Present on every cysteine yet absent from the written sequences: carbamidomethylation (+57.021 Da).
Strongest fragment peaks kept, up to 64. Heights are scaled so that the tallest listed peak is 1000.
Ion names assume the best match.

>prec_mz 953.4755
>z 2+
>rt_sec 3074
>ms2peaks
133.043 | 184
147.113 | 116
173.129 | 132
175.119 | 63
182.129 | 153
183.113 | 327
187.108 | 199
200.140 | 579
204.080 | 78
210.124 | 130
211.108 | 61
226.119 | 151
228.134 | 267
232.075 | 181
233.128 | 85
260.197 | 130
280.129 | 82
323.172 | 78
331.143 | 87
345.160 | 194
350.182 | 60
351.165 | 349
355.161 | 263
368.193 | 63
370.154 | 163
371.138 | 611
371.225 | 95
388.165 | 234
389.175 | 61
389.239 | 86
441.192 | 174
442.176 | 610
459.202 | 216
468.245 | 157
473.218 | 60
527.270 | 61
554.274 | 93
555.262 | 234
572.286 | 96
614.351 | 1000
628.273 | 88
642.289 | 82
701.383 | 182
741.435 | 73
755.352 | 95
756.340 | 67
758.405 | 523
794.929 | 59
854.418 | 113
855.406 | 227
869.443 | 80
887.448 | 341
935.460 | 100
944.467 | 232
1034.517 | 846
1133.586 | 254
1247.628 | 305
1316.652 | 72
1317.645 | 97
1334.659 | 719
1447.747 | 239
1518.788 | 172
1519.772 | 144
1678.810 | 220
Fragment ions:
* 147.113 = y1
* 260.197 = y2
* 389.239 = y3
* 614.351 = y5
* 701.383 = y6
* 758.405 = y7
* 887.448 = y8
* 1034.517 = y9
* 1133.586 = y10
* 1247.628 = y11
* 1334.659 = y12
* 1447.747 = y13
* 1518.788 = y14
* 1678.810 = y15
* 228.134 = b2
* 388.165 = b3
* 459.202 = b4
* 572.286 = b5
* 869.443 = y8-H2O
* 1316.652 = y12-H2O
* 1317.645 = y12-NH3
* 210.124 = b2-H2O
* 211.108 = b2-NH3
* 370.154 = b3-H2O
* 371.138 = b3-NH3
* 441.192 = b4-H2O
* 442.176 = b4-NH3
* 554.274 = b5-H2O
* 555.262 = b5-NH3
* 642.289 = b6-NH3
* 755.352 = b7-H2O
* 756.340 = b7-NH3
* 854.418 = b8-H2O
* 855.406 = b8-NH3
* 200.140 = a2
* 944.467 = prec-H2O++
* 204.080 = internal-CA-CO
* 226.119 = internal-PQ
* 232.075 = internal-CA
* 331.143 = internal-VCA
* 345.160 = internal-CAL
* 355.161 = internal-PQE
* 468.245 = internal-PQEL
* 133.043 = imm. C(cam)
Leading candidate: QVCALSNVFEGSPQELK, 99%
PTMs: only the fixed ones
Chemical formula: C82H132N22O28S
Calculated monoisotopic mass: 1904.9302 Da
Explained intensity: 82%
Bonds covered: 14 of 16
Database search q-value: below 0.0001
From protein: Uncharacterized protein (FRAAL1240, Q0RRB9)
Position in protein: 348-364
Measured neutral mass: 1904.936 Da
Residues whose order the peaks leave open: Q1-V2, P13-Q14

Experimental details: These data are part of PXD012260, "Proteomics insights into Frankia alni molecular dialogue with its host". In terms of species, the sample is from Frankia alni ACN14a. Experimental condition: strain: ACN14a. The protease used was trypsin. The peptides were measured on Q Exactive.